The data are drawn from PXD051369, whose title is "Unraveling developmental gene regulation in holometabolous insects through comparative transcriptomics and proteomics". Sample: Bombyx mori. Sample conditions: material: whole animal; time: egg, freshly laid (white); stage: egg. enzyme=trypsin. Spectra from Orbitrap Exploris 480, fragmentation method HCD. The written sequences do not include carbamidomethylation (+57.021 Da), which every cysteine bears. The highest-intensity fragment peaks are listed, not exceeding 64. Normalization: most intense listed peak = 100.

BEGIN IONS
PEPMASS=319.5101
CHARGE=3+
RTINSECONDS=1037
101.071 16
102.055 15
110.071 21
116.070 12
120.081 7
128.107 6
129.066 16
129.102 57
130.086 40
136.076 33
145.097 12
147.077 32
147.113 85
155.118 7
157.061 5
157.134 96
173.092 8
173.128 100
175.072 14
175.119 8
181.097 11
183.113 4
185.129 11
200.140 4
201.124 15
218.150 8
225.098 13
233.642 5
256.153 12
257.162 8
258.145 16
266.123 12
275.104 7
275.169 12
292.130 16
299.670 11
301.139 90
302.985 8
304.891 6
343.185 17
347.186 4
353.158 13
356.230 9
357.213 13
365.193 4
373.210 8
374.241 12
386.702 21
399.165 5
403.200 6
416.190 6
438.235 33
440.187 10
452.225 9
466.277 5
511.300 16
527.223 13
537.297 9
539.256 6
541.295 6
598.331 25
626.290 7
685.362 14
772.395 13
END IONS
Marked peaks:
147.113 y1 +K
374.241 y3 +QV
511.300 y4 +H
256.153 y4 2+
598.331 y5 +S
299.670 y5 2+
685.362 y6 +S
343.185 y6 2+
772.395 y7 +S
386.702 y7 2+
185.129 b2 +AL
129.102 y1-H2O
130.086 y1-NH3
356.230 y3-H2O
357.213 y3-NH3
157.134 a2
353.158 SHQ internal
365.193 HQV internal
399.165 SSSH internal
440.187 SSHQ internal
452.225 SHQV internal
101.071 Q immonium
110.071 H immonium
Proposed sequence: ALSSSHQVK
Estimated probability: 0.99
Chemical formula: C40H69N13O14
Intensity explained: 46%
Bonds covered: 6 of 8
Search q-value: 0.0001
Order not shown by the fragments: A1-L2, Q7-V8